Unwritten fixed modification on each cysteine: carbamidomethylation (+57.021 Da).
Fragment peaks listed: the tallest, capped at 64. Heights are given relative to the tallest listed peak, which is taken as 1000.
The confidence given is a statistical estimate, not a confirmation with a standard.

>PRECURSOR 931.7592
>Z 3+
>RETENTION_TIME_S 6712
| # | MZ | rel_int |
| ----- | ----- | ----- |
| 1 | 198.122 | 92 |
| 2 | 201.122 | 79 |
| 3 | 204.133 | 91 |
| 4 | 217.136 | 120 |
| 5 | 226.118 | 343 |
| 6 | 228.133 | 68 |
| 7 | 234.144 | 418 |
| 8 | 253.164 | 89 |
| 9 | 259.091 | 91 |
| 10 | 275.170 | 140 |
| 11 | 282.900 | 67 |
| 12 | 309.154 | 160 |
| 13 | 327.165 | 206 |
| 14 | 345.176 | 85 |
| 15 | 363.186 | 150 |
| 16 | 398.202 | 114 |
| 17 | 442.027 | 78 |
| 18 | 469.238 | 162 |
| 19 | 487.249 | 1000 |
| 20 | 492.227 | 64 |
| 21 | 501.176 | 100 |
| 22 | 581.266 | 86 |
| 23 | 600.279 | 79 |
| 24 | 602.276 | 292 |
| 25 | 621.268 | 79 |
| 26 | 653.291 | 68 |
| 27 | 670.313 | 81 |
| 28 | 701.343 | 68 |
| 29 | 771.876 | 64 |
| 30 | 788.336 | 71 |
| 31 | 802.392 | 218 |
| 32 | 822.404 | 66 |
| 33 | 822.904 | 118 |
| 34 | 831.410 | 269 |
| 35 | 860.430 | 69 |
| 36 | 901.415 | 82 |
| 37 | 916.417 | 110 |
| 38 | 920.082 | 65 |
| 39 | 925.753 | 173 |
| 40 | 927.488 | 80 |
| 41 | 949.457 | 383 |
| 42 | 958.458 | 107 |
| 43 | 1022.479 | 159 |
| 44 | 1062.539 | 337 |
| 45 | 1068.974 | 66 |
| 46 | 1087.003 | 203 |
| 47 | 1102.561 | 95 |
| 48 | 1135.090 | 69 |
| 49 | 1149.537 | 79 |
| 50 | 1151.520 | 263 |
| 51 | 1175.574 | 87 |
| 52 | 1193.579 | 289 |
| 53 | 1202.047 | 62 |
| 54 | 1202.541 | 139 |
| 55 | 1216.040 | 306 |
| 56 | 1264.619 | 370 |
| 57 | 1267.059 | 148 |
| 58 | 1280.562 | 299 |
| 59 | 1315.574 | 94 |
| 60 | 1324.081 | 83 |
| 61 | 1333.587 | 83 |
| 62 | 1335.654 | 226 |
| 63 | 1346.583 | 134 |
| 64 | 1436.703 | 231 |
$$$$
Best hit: LRQMEEEQNNLREMLEEEEESK
Posterior probability: 0.90
PTMs: none
Chemical formula: C112H185N33O46S2
Precursor error: -1.3 ppm
Backbone bonds with an ion: 8 of 21
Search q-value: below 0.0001
Precursor neutral mass: 2792.256 Da
Marked peaks:
234.14  y2
253.16  b2-NH3
345.18  y3-H2O
363.19  y3
492.23  y4
621.27  y5
901.42  b14^2+
916.42  b7
925.75  precursor-H2O^3+
1022.48  b16^2+
1087.00  b17^2+
1151.52  b18^2+
1216.04  b19^2+
1280.56  b20^2+
1315.57  b21-NH3^2+
1324.08  b21^2+
Probable co-eluting peptide: NSPQTAAMLFTVDPDAGK (2+), giving y2 204.13, y3 275.17, y5 487.25, y6 602.28, b7 670.31, y7 701.34, y8 802.39, y9 949.46, y10 1062.54, y11 1193.58, y12 1264.62, y13 1335.65, y14 1436.70

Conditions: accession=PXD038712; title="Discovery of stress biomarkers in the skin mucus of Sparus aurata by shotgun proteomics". Species: Sparus aurata. Experimental condition: material: skin mucus; treatment: hypoxia. Proteins were proteolysed with trypsin. Spectrometer: Q Exactive.